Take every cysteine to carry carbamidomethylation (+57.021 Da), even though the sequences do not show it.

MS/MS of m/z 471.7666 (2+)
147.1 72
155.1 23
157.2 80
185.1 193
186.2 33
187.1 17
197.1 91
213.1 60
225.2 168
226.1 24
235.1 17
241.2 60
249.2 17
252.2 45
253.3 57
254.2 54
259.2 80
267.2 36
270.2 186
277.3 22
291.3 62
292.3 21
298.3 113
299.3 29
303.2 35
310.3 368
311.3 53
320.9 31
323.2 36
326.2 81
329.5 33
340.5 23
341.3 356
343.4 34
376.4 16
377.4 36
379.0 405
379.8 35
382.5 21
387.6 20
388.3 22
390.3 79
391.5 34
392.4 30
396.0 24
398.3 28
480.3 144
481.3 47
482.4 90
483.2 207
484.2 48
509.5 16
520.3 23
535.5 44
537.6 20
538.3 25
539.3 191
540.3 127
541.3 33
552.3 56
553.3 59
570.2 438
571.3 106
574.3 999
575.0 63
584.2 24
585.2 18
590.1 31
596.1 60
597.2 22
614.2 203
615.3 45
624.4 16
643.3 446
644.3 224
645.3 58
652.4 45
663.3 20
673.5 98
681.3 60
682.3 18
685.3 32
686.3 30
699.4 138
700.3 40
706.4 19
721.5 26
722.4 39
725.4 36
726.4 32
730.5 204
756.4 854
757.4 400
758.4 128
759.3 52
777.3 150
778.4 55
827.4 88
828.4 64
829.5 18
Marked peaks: y1 +K = 147.1 | y3 +GS = 291.3 | y4 +V = 390.3 | y6 +IA = 574.3 | y7 +V = 673.5 | y8 +G = 730.5 | y9 +P = 827.4 | b2 +DP = 213.1 | b3 +G = 270.2 | b5 +VI = 482.4 | b6 +A = 553.3 | b7 +V = 652.4 | b3-H2O = 252.2 | a2 = 185.1 | a4 = 341.3
Best match: DPGVIAVGSK
Probability correct: 98%
Other contenders: -
Theoretical neutral mass: 941.5182 Da
Precursor error: +0.5 ppm
Taxon: Bdellovibrio bacteriovorus
Measured neutral mass: 941.519 Da

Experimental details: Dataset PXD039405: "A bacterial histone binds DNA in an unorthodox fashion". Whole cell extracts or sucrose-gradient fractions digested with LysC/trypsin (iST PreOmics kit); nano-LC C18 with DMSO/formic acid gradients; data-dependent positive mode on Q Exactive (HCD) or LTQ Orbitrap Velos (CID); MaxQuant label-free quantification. The proteins underwent trypsin digestion. Ions fragmented via CID. MS2 resolution: low (0.5 m/z tolerance).